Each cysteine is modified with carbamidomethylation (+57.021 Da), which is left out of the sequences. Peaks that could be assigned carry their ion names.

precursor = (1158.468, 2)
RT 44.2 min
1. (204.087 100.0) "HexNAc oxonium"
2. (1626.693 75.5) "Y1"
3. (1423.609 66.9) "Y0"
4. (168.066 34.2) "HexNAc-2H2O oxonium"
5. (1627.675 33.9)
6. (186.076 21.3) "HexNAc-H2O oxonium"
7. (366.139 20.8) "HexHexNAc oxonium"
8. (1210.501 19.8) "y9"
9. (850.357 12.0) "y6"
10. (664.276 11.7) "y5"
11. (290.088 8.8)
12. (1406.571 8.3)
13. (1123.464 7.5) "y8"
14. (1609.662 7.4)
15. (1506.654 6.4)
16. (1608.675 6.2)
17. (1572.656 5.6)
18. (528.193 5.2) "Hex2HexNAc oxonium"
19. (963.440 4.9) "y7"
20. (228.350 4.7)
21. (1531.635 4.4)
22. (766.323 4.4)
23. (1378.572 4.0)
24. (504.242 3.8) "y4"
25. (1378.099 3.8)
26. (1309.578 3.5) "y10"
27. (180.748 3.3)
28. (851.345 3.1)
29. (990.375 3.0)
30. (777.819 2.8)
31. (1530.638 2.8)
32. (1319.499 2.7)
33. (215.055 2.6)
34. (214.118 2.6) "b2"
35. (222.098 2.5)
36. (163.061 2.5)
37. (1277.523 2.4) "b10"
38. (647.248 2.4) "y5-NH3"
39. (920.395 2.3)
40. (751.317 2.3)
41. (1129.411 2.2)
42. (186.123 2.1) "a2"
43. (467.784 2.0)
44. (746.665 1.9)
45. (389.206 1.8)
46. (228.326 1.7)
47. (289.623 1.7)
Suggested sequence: N(HexNAc2Hex3)VSCLWCNENK
Chance of being right: 90%
Modified residues: an N-glycan of composition HexNAc2Hex3 on N1
Molecular formula: C92H146N20O45S2
Monoisotopic mass: 2314.9192 Da
Intensity explained: 74%
Backbone bonds with an ion: 8 of 10
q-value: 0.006
Source protein: Pituitary tumor-transforming gene 1 protein-interacting protein (Pttg1ip, Q8R143)
Order not shown by the fragments: N8-N10

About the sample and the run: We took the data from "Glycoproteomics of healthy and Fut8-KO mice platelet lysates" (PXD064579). Taxonomy: Mus musculus. Recorded for this sample: material: platelet lysate; extract: HILIC glycopeptide enrichment of tryptic peptides. The proteins had been digested by trypsin. Peptides were fragmented with HCD and the spectra were recorded on Orbitrap Exploris 480.